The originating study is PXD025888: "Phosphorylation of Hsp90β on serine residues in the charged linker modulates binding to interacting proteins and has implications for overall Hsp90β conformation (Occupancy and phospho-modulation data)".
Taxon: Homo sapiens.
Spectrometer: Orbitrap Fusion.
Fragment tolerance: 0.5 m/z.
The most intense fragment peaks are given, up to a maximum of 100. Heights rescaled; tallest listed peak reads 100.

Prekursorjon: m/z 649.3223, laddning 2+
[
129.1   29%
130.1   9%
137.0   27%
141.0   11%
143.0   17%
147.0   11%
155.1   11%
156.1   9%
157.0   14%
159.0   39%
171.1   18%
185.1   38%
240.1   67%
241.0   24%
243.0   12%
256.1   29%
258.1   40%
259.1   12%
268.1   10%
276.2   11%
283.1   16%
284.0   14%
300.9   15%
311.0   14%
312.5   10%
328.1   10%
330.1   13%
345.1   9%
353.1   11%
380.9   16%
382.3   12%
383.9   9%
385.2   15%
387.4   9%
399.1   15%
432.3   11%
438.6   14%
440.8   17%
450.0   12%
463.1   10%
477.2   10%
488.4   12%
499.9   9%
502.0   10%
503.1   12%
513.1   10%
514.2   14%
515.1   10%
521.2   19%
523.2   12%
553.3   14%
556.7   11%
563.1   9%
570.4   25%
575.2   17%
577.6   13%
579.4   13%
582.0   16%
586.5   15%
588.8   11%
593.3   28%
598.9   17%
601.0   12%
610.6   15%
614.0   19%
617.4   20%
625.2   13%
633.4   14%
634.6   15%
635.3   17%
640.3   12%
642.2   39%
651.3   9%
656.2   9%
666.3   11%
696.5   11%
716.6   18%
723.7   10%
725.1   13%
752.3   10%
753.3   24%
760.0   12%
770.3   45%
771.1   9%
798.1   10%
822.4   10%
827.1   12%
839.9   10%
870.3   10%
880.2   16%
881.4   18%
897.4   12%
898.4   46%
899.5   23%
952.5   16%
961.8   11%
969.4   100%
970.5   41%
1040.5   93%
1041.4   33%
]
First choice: ASVAAQQQEEAR(+10.01) (0.99)
Backbone bonds with an ion: 10 of 11 | From protein: E3 ubiquitin-protein ligase ZNF598 (ZNF598, Q86UK7) | Position in protein: 351-362 | Neutral mass: 1296.630 Da | Residues the ladder does not order: A1-S2
Assignments:
* 141.0 = b2-H2O
* 159.0 = b2
* 185.1 = y1
* 240.1 = b3-H2O
* 256.1 = y2
* 258.1 = b3
* 385.2 = y3
* 514.2 = y4
* 640.3 = p-H2O++
* 642.2 = y5
* 752.3 = y6-H2O
* 753.3 = y6-NH3
* 770.3 = y6
* 771.1 = y6 M+1
* 881.4 = y7-NH3
* 898.4 = y7
* 899.5 = y7 M+1
* 969.4 = y8
* 970.5 = y8 M+1
* 1040.5 = y9
* 1041.4 = y9 M+1